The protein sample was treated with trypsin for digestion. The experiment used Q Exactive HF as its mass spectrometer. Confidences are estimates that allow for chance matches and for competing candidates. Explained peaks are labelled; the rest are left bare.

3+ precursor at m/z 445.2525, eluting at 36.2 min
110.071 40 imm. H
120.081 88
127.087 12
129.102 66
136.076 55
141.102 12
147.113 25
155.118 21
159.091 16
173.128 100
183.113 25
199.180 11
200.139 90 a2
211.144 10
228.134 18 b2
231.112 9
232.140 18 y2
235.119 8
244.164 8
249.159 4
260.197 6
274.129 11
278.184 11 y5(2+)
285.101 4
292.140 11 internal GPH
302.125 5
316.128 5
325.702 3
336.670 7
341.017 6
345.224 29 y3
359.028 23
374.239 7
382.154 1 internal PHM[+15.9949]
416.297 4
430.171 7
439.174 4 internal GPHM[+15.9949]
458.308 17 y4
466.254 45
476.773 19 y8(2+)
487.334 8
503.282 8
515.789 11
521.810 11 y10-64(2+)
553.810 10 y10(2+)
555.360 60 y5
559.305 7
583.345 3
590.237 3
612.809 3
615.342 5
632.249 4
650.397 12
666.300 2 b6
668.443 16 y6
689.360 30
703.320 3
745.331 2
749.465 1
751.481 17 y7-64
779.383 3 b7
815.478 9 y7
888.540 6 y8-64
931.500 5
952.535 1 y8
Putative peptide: NLGPHM[+15.9949]LPLIGR
Match confidence: confident
Mods: oxidation on M6; Monoisotopic mass: 1332.7336 Da; Matched intensity: 36%; Bond coverage: 8 of 11; Observed mass: 1332.736 Da; Stretches of unproven order: N1-L2, G3-P4, G11-R12